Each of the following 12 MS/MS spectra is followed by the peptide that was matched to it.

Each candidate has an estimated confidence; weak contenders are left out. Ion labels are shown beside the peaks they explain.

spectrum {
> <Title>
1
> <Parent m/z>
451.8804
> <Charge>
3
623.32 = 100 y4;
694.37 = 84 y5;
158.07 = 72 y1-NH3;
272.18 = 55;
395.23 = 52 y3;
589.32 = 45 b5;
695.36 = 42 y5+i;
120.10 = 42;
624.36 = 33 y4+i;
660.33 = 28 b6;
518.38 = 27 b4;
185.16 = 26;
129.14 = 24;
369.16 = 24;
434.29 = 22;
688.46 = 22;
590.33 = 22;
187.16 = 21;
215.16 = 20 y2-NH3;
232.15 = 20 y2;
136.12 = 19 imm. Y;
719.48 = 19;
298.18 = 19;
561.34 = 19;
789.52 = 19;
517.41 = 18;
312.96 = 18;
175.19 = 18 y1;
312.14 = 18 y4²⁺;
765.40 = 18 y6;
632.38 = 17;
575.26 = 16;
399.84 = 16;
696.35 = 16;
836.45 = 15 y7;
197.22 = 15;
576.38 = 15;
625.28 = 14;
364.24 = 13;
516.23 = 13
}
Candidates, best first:
1. KYPEAAAC[+125.0477]YGR - 90%
Neutral mass: 1352.619 Da

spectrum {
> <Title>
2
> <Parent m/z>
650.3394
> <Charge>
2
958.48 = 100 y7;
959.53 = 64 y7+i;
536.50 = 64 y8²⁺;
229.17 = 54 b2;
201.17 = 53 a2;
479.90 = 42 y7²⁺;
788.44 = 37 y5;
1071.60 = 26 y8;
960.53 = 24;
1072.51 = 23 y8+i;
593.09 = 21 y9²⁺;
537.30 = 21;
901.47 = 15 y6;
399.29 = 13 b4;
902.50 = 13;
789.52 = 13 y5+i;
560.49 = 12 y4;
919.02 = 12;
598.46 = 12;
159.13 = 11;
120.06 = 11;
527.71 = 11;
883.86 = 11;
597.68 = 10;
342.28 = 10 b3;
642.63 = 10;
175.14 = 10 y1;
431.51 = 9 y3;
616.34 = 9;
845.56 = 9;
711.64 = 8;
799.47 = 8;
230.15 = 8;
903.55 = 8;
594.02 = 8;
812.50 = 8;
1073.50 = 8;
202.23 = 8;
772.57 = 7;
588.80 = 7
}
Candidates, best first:
1. DLLGLC[+125.0477]EQKR - 90%
Neutral mass: 1298.664 Da

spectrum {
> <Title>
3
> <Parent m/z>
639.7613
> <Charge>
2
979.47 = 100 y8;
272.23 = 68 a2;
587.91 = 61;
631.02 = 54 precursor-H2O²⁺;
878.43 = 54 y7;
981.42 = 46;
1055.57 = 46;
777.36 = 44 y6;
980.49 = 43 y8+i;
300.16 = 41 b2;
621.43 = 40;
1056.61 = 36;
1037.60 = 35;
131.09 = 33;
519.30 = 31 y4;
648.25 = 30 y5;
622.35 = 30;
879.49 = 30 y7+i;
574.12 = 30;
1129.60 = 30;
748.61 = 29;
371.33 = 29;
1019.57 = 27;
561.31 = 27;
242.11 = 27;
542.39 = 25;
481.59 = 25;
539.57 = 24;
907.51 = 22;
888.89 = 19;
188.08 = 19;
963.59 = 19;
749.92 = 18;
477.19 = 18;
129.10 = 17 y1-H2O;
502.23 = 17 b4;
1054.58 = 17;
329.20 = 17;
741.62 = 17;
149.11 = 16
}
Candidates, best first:
1. AC[+125.0477]TTEEDQEK - 90%
Neutral mass: 1277.508 Da

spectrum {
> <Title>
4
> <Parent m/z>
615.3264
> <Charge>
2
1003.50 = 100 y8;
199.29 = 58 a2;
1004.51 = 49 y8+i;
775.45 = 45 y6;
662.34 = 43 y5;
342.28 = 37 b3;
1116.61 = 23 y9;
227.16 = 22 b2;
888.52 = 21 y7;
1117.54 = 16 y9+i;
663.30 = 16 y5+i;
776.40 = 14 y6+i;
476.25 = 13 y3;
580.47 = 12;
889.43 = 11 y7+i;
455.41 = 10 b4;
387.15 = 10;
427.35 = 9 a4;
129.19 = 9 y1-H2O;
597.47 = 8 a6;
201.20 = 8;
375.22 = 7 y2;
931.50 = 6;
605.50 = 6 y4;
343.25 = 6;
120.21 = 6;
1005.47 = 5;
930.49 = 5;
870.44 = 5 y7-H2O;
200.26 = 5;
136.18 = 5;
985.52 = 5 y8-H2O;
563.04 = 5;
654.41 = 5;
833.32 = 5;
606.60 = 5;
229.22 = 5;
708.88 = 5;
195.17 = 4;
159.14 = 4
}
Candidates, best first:
1. ILDILGETC[+125.0477]K - 90%
Neutral mass: 1228.638 Da

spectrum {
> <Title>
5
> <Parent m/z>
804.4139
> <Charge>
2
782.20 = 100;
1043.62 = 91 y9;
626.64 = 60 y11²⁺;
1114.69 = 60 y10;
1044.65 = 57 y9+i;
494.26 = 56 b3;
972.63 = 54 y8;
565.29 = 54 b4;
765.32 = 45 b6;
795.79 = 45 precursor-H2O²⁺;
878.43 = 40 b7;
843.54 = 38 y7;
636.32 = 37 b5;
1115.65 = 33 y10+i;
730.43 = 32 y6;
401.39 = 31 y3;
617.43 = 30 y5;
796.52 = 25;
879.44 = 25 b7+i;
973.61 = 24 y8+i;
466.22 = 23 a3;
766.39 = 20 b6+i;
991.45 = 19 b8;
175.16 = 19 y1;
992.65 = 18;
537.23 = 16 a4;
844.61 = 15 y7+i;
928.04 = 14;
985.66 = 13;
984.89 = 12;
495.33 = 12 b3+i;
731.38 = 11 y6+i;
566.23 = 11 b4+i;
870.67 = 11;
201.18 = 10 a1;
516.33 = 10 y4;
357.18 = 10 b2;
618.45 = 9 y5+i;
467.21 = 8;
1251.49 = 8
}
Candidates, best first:
1. C[+125.0477]QHAAEIITDLLR - 90%
Neutral mass: 1606.813 Da

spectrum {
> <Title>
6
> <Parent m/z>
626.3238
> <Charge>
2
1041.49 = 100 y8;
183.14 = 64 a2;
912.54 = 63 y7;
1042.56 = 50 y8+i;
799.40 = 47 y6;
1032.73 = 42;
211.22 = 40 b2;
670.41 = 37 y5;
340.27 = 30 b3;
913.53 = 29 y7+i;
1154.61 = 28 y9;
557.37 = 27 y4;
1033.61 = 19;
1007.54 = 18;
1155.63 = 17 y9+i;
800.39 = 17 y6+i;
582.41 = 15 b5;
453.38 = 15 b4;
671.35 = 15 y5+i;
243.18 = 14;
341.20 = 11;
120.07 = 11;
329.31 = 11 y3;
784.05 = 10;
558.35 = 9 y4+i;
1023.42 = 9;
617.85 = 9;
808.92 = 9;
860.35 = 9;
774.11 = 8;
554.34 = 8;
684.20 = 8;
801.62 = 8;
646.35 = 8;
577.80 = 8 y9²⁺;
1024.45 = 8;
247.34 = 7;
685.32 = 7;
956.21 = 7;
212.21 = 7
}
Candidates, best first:
1. PLELELC[+125.0477]PGR - 90%
Neutral mass: 1250.633 Da

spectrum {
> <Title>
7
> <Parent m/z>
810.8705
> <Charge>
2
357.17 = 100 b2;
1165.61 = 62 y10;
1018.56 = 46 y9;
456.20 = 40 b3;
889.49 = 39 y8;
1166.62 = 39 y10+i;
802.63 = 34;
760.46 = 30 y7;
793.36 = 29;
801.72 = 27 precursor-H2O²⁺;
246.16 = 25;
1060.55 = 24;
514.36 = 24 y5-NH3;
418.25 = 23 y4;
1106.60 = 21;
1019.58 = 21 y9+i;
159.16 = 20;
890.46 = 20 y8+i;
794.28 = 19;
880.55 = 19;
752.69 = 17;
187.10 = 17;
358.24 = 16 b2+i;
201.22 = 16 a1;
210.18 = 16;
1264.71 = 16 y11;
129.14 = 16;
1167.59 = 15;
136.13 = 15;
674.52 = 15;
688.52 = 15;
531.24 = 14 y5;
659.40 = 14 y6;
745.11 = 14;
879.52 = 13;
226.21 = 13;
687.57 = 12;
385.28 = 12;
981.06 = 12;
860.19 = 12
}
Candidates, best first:
1. C[+125.0477]QVFEETQIGGER - 90%
Neutral mass: 1619.726 Da

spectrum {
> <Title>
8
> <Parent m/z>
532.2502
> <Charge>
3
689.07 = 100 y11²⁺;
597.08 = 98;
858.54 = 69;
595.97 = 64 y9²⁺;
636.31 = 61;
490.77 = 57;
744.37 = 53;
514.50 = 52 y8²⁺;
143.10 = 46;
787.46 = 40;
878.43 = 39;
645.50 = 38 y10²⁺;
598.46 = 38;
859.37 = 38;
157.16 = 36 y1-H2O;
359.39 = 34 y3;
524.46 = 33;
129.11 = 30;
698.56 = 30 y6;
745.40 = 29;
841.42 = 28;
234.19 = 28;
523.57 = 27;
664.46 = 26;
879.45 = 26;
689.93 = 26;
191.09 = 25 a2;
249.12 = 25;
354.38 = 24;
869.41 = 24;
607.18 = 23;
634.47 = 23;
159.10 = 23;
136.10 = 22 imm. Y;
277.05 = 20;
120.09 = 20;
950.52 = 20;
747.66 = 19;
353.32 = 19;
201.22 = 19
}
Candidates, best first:
1. SMSVYC[+125.0477]TPNKPSR - 90%
Neutral mass: 1593.729 Da

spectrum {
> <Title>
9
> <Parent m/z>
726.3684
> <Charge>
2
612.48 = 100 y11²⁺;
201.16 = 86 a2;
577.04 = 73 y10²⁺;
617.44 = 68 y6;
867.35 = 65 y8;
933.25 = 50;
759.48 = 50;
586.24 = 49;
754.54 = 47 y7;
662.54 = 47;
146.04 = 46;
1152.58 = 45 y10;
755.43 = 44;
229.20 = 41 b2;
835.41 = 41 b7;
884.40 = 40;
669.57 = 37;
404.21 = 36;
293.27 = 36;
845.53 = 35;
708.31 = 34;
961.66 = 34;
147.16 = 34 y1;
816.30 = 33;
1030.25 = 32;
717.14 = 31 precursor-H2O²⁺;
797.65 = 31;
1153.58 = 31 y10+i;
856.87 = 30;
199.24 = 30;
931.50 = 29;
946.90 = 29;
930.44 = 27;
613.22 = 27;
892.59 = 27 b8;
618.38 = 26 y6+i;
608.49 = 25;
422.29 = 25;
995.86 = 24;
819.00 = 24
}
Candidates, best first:
1. DLAGC[+125.0477]IHGLSNVK - 90%
Neutral mass: 1450.722 Da

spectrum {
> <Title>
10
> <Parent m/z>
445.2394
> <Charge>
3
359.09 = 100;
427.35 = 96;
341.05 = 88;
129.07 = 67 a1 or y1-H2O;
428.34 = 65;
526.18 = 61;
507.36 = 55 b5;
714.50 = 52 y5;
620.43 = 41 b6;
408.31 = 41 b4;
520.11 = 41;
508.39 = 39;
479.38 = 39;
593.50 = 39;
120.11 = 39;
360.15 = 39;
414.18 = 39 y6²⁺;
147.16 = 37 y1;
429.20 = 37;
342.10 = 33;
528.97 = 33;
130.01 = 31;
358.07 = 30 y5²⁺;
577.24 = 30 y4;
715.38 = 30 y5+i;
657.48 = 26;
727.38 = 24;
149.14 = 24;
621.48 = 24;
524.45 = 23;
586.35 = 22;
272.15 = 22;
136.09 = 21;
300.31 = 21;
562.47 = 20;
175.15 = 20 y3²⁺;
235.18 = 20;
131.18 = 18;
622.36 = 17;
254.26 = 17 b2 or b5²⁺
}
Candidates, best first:
1. RPPGVLHC[+125.0477]TTK - 90%
Neutral mass: 1332.696 Da

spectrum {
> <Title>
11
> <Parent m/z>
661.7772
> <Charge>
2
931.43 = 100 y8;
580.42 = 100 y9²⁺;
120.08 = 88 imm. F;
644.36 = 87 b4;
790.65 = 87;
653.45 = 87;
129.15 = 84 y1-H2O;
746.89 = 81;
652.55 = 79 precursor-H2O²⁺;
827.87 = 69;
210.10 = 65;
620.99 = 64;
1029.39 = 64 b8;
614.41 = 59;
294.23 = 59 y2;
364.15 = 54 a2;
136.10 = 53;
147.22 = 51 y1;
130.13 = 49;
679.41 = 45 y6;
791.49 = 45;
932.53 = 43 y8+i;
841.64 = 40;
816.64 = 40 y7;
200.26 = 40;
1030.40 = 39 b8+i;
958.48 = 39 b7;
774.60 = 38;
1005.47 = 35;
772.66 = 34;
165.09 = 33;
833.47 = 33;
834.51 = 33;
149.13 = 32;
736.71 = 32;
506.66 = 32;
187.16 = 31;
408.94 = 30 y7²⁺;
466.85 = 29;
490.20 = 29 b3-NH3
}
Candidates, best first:
1. YC[+125.0477]DHENAAFK - 90%
Neutral mass: 1321.540 Da

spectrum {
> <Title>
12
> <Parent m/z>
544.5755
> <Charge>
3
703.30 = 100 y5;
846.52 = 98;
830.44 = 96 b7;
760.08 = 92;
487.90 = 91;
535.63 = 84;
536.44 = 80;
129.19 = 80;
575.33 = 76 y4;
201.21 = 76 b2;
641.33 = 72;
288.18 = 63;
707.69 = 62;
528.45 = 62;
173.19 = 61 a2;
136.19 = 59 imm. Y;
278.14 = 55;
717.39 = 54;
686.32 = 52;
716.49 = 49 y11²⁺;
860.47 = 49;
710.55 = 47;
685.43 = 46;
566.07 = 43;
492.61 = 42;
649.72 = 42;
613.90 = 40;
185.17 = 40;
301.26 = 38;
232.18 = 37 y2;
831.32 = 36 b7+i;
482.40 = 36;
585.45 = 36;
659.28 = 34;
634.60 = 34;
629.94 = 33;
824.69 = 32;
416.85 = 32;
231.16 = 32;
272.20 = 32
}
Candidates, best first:
1. TVYHAEEVQC[+125.0477]DGR - 90%
Neutral mass: 1630.705 Da

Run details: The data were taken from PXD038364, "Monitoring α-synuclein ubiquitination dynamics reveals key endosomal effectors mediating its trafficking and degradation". Derived from Homo sapiens. The study asks how newly ubiquitinated alpha-synuclein is trafficked and degraded, using a fluorescence complementation assay in living cells. Alpha-synuclein immunoprecipitates from HEK293 cells co-expressing alpha-synuclein with wild-type or conjugation-deficient (deltaGG) ubiquitin were analysed by label-free LC-MS/MS to find interacting proteins and ubiquitin chain types. Anti-alpha-synuclein immunoprecipitation, on-bead reduction, iodoacetamide alkylation, SMART Digest trypsin at 70°C; nanoLC on 50 cm EasySpray column, 60 min gradient; Orbitrap Fusion Lumos or Q Exactive, HCD with ion trap MS2, label-free MaxQuant quantification. Protein cleavage by trypsin. The fragment scans are low resolution (about ±0.5 m/z).